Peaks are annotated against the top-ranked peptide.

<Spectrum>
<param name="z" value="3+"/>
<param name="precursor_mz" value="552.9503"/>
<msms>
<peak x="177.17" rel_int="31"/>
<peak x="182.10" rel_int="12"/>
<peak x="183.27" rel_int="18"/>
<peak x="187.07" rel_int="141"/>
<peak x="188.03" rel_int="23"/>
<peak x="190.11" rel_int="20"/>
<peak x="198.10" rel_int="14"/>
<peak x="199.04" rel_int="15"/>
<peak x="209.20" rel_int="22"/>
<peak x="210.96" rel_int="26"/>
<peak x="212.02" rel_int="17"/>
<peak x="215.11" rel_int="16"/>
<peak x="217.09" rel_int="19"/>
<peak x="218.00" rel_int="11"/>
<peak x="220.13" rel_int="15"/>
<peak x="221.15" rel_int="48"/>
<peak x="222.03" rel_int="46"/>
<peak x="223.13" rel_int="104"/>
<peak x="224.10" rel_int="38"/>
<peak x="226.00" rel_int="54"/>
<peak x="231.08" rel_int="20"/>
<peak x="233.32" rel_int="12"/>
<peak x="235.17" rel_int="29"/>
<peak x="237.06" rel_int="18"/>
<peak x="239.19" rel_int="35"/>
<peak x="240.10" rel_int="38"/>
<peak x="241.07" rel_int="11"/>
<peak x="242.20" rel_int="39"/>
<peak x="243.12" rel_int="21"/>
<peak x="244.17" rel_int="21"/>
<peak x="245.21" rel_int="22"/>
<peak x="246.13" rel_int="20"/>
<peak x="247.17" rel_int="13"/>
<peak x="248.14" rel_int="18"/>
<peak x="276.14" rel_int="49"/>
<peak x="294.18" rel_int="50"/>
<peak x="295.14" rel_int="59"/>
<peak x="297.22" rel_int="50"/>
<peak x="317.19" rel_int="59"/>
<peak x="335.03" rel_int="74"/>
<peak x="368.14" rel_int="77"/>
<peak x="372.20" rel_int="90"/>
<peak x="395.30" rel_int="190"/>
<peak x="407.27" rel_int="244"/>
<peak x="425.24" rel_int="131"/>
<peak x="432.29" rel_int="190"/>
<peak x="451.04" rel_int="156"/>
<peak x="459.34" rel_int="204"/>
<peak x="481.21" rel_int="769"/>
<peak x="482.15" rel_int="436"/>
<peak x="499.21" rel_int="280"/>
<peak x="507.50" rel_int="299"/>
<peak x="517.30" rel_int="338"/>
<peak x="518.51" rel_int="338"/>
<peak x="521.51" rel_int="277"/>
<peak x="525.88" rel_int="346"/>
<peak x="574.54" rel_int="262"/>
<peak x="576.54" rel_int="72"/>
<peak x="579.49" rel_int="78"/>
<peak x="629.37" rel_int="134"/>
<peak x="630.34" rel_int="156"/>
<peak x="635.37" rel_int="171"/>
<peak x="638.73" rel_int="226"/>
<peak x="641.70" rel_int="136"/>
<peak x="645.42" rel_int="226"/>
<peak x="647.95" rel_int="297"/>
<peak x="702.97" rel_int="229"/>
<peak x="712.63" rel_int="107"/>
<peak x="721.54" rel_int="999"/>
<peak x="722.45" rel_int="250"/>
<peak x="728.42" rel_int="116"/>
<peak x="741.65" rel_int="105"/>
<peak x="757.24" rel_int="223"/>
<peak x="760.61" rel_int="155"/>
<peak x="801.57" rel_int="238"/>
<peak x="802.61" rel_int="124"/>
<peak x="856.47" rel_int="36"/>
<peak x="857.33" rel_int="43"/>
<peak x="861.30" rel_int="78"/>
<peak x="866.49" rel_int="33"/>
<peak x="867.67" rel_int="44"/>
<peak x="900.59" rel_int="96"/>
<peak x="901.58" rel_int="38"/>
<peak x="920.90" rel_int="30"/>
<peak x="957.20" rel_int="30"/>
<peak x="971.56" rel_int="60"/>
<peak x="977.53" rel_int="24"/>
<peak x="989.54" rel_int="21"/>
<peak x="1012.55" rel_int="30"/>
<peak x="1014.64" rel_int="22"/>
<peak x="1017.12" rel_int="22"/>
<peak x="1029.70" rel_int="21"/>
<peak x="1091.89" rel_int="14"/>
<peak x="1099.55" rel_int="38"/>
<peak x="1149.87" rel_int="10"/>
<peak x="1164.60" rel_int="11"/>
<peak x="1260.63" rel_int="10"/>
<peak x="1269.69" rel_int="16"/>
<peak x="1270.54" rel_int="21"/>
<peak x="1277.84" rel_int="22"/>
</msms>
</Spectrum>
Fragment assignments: 459.34 is y4 | 801.57 is y7 | 900.59 is y8 | 451.04 is y8++ | 645.42 is y12++ | 702.97 is y13++ | 760.61 is y14++ | 507.50 is y14+++ | 368.14 is b3 | 425.24 is b4 | 629.37 is b6 | 757.24 is b7 | 856.47 is b8 | 971.56 is b9 | 1099.55 is b10 | 635.37 is b12++ | 235.17 is b2-H2O | 407.27 is b4-H2O | 802.61 is y7 isotope | 901.58 is y8 isotope
Candidates:
  HDN[+0.9840]GGFQVDQVALKK | confident, 98%
Modifications: deamidation on N3
Calculated monoisotopic mass: 1655.8267 Da
Matched intensity: 27%
Backbone bonds with an ion: 11 of 14
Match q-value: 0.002
Precursor neutral mass: 1655.829 Da
Residues the ladder does not order: G5-F6, L13-K15

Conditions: The biological source of the sample is Arabidopsis thaliana. Digested with trypsin. Source instrument: LTQ Orbitrap Velos. MS2 resolution: low (0.5 m/z tolerance).